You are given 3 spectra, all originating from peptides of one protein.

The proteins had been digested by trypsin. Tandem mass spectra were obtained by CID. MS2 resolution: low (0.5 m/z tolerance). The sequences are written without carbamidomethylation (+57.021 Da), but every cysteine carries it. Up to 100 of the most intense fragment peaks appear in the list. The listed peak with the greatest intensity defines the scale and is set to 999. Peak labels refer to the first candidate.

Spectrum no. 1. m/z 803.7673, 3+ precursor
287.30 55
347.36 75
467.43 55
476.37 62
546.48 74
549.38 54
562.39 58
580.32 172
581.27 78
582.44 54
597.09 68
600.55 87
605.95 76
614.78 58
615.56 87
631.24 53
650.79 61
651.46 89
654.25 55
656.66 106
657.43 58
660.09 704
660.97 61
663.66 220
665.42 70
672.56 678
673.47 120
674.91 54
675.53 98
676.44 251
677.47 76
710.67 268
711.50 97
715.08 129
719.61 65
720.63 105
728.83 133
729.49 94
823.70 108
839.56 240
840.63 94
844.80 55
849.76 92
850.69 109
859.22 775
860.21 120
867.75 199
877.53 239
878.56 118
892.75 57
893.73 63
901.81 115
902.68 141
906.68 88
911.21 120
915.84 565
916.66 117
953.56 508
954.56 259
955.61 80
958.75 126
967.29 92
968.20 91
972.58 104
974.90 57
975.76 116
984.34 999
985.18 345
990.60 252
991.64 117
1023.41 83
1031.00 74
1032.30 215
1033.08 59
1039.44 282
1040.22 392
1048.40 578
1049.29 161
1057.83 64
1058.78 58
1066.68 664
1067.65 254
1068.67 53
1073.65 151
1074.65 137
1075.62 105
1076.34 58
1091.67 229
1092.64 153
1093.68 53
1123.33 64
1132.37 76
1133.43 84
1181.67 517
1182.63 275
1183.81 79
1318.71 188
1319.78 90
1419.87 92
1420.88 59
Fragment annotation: 476.37 [y4], 676.44 [y6], 839.56 [y7], 953.56 [y8], 1066.68 [y9], 1181.67 [y10], 1318.71 [y11], 660.09 [y11^2+], 1419.87 [y12], 710.67 [y12^2+], 823.70 [y14^2+], 859.22 [y15^2+], 915.84 [y16^2+], 984.34 [y17^2+], 656.66 [y17^3+], 1048.40 [y18^2+], 1133.43 [y20^2+], 580.32 [b6], 877.53 [b9], 990.60 [b10], 1091.67 [b11], 546.48 [b11^2+], 672.56 [b13^2+], 728.83 [b14^2+], 867.75 [b16^2+], 911.21 [b17^2+], 1032.30 [b19^2+], 1132.37 [b21^2+], 906.68 [y16-18^2+], 562.39 [b6-18], 972.58 [b10-18], 1073.65 [b11-18], 605.95 [b12-18^2+], 958.75 [b18-18^2+], 665.42 [a7], 581.27 [b6 iso1], 677.47 [y6 iso1], 840.63 [y7 iso1], 878.56 [b9 iso1], 954.56 [y8 iso1], 991.64 [b10 iso1], 1067.65 [y9 iso1], 1092.64 [b11 iso1], 1182.63 [y10 iso1], 1319.78 [y11 iso1], 1420.88 [y12 iso1]
Candidate peptides:
1) GSGIQHIALLTHDINYSLESLK - high, 99%

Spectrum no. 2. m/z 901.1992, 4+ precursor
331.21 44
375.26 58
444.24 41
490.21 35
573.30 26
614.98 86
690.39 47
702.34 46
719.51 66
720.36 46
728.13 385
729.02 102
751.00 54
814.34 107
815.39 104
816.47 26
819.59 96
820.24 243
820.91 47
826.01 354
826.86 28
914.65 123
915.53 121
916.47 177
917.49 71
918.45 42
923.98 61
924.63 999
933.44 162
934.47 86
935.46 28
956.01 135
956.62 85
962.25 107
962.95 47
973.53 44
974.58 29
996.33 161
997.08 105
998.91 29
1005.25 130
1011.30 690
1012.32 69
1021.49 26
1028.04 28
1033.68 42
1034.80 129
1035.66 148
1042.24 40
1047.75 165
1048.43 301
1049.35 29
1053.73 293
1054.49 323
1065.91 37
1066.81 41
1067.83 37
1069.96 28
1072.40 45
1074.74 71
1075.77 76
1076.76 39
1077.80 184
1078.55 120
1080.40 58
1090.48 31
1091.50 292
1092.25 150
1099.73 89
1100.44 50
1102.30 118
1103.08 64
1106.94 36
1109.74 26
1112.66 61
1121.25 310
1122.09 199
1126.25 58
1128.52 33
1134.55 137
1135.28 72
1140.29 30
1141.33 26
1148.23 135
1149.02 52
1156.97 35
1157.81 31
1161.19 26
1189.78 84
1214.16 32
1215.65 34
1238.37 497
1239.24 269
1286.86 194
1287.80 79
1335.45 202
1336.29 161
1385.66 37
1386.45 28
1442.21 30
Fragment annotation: 375.26 [y3], 490.21 [y4], 819.59 [y7], 973.53 [y9], 614.98 [y11^2+], 728.13 [y13^2+], 914.65 [y16^2+], 996.33 [y17^2+], 1077.80 [y18^2+], 1121.25 [y19^2+], 1189.78 [y20^2+], 1238.37 [y21^2+], 826.01 [y21^3+], 1286.86 [y22^2+], 1335.45 [y23^2+], 1385.66 [y24^2+], 1011.30 [y26^3+], 1053.73 [y27^3+], 1091.50 [y28^3+], 1134.55 [y29^3+], 331.21 [b3], 444.24 [b4], 933.44 [b8], 1074.74 [b18^2+], 1054.49 [y10-18], 814.34 [b7-18], 916.47 [b8-17], 917.49 [b8-17 iso1], 934.47 [b8 iso1], 974.58 [y9 iso1]
Candidate peptides:
1) NSEIQFLTPPPHSYYEMIPERVPGVTEDISR - high, 99%

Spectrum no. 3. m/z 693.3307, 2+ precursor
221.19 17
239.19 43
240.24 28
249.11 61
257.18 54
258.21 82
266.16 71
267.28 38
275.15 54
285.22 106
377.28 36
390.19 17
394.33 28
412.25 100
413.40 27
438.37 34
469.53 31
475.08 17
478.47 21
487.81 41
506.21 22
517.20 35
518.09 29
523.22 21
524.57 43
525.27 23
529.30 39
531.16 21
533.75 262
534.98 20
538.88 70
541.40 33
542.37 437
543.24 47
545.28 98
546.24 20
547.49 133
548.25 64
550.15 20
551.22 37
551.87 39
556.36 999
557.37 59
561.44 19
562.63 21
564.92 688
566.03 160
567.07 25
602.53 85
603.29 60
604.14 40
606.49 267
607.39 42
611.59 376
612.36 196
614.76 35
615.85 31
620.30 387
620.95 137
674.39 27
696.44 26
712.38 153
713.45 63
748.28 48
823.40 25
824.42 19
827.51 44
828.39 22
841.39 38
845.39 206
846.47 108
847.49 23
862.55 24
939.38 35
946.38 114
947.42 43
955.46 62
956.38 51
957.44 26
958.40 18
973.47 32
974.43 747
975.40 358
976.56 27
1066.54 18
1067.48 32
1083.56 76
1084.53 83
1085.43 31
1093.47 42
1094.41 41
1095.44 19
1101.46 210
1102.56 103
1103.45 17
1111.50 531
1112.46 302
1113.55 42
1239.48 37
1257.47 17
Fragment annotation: 275.15 [y2], 412.25 [y3], 541.40 [y4], 712.38 [y6], 841.39 [y7], 1101.46 [y9], 551.22 [y9^2+], 285.22 [b3], 545.28 [b5], 674.39 [b6], 845.39 [b8], 974.43 [b9], 1111.50 [b10], 556.36 [b10^2+], 1239.48 [b11], 258.21 [y2-17], 523.22 [y4-18], 823.40 [y7-18], 1084.53 [y9-17], 542.37 [y9-18^2+], 1093.47 [b10-18], 517.20 [a5], 620.30 [b11^2+ or y10-18^2+], 413.40 [y3 iso1], 546.24 [b5 iso1], 846.47 [b8 iso1], 975.40 [b9 iso1], 1085.43 [y9-17 iso1], 1102.56 [y9 iso1], 1112.46 [b10 iso1]
Candidate peptides:
1) GARPYEGNEHQK - high, 99%

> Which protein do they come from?
4-hydroxyphenylpyruvate dioxygenase (Bd3543, Q6MHJ8, Bdellovibrio bacteriovorus).

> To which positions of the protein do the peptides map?
GARPYEGNEHQK (100-111), GSGIQHIALLTHDINYSLESLK (235-256), NSEIQFLTPPPHSYYEMIPERVPGVTEDISR (257-287).

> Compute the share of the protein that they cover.
Residue count: 65 covered of 352 total (18%).